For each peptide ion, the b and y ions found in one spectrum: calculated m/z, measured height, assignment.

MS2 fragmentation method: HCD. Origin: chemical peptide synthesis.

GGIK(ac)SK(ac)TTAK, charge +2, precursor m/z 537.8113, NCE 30
147.113	10	y1
218.150	7	y2
228.134	14	b3
319.198	7	y3
398.240	12	b4
420.245	11	y4
424.248	48	y7(2+)
480.790	24	y8(2+)
485.272	3	b5
509.301	3	y9(2+)
590.351	18	y5
655.377	2	b6
677.383	100	y6
847.488	64	y7
928.510	1	b9
960.572	2	y8

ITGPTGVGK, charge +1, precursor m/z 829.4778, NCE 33
147.113	13	y1
204.134	17	y2
303.203	19	y3
360.224	49	y4
369.213	13	b4
461.272	9	y5
527.282	14	b6
558.325	42	y6
615.346	100	y7
626.351	24	b7
716.394	45	y8

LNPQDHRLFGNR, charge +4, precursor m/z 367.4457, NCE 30
175.119	9	y1
228.134	3	b2
300.503	3	y7(3+)
346.183	6	y3
381.722	5	y6(2+)
413.883	16	y10(3+)
450.252	100	y7(2+)
493.252	7	y4
507.765	18	y8(2+)
568.273	1	b5
571.794	33	y9(2+)
606.336	10	y5
620.321	5	y10(2+)

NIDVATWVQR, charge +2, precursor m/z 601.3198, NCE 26
175.119	5	y1
228.134	50	b2
303.178	7	y2
343.161	42	b3
402.246	10	y3
442.230	14	b4
513.267	6	b5
544.298	1	y9(2+)
588.325	16	y4
614.314	3	b6
689.373	30	y5
760.410	57	y6
859.478	22	y7
974.505	100	y8

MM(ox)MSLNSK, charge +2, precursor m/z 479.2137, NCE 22
147.113	3	y1
234.145	5	y2
279.083	50	b2
348.188	5	y3
410.124	7	b3
413.694	25	y7(2+)
461.272	6	y4
497.156	2	b4
548.304	25	y5
679.344	100	y6
724.283	2	b6
826.380	31	y7

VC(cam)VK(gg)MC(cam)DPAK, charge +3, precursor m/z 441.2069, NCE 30
147.113	29	y1
218.150	13	y2
260.106	48	b2
295.634	2	y5(2+)
301.160	5	b4(2+)
315.203	100	y3
359.175	8	b3
361.154	1	y6(2+)
366.680	1	b5(2+)
430.230	13	y4
482.223	13	y7(2+)
531.757	11	y8(2+)
590.260	38	y5
611.773	11	y9(2+)
721.301	53	y6
963.439	15	y7

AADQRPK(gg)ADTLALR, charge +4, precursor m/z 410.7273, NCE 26
143.081	15	b2
175.119	11	y1
180.124	3	y3(2+)
236.666	2	y4(2+)
258.108	4	b3
271.638	1	b5(2+)
288.203	21	y2
359.240	100	y3
390.195	1	b10(3+)
441.233	2	b7(2+)
461.600	1	y11(3+)
472.324	16	y4
476.752	1	b8(2+)
499.943	5	y12(3+)
523.622	5	y13(3+)
534.265	4	b9(2+)
542.268	6	b5
549.817	6	y9(2+)
573.372	7	y5
584.789	10	b10(2+)
627.867	6	y10(2+)
641.331	2	b11(2+)
688.399	5	y6
691.897	4	y11(2+)
749.410	2	y12(2+)
759.436	3	y7
881.459	1	b7